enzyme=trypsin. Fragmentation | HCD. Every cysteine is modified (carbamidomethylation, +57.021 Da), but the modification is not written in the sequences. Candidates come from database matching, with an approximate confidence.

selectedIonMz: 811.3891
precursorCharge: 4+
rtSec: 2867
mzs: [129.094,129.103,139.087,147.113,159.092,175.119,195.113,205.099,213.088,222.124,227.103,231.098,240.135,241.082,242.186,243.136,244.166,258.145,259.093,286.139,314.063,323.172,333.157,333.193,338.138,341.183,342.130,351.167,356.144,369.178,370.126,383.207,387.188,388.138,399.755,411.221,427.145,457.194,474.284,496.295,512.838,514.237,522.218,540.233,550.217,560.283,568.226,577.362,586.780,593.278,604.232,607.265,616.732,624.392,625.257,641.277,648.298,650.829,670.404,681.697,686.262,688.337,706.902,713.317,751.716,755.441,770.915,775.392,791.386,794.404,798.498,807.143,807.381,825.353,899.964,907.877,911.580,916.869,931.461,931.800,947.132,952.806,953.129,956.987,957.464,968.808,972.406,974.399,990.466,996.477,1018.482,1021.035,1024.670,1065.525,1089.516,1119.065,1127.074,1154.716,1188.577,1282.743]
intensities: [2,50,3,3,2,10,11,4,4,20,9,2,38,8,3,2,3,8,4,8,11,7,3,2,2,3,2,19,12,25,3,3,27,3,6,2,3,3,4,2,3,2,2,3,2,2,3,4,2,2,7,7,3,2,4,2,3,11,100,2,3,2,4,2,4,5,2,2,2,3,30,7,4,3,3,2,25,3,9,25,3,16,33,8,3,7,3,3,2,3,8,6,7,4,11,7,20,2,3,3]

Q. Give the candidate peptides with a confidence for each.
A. EKEPEETM(ox)PDKNEEEEEELLKPVWIR
Certainty: 99%

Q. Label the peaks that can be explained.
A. y1 175.119 | y3 474.284 | y5 670.404 | y6 798.498 | y6^2 399.755 | y7 911.580 | y8 1024.670 | y8^2 512.838 | y9^2 577.362 | y10 1282.743 | y12^2 770.915 | y14^2 899.964 | y15^2 956.987 | y16^2 1021.035 | y18^2 1127.074 | y18^3 751.716 | y23^3 952.806 | b2 258.145 | b3 387.188 | b2-H2O 240.135 | b3-H2O 369.178 | b7-H2O 825.353 | b8-H2O 972.406 | b15-NH3^2 907.877 | precursor-NH3^4 807.143 | PD internal 213.088 | EP internal 227.103 | ET internal 231.098 | EE-H2O internal 241.082 | LK internal 242.186 | EL internal 243.136 | EE internal 259.093 | EPE-H2O internal 338.138 | PDK internal 341.183 | EPE internal 356.144 | EEE-H2O internal 370.126 | PVW internal 383.207 | EEE internal 388.138 | PEET internal 457.194 | PVWI internal 496.295 | PEETM(ox) internal 604.232 | imm W 159.092

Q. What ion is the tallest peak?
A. The m/z 670.404 peak is y5, meaning the last 5 residues (PVWIR), charge 1+.

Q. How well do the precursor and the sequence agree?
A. The calculated value is m/z 811.3907, and the resulting error is -2.0 ppm.

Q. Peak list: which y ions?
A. y1, y3, y5, y6, y7, y8, y9, y10, y12, y14, y15, y16, y18 and y23.